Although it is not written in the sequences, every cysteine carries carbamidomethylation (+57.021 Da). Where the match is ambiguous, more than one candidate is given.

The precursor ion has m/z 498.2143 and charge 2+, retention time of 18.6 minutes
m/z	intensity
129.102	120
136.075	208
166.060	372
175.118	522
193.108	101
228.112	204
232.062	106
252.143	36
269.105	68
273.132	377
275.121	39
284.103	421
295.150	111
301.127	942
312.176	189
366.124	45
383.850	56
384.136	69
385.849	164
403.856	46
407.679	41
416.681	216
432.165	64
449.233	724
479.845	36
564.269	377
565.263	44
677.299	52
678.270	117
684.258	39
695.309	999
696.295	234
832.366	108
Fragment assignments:
136.075,Imm-Y
175.118,y1
269.105,HM internal
273.132,a2
275.121,HH internal
295.150,y2-17
301.127,b2
312.176,y2
407.679,y6-18^2
416.681,y6^2
432.165,b3
449.233,y3
564.269,y4
677.299,y5-18
678.270,y5-17
684.258,b5
695.309,y5
832.366,y6
Ranking:
1) YHMDHHR - confident
Chemical formula: C42H58N16O11S | Error: -5.1 ppm | Matched intensity: 72% | Stretches of unproven order: none

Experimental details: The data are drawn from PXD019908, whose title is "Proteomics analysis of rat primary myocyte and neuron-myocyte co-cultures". Sample: Rattus norvegicus. Proteolysis: trypsin. Data acquired on Q Exactive.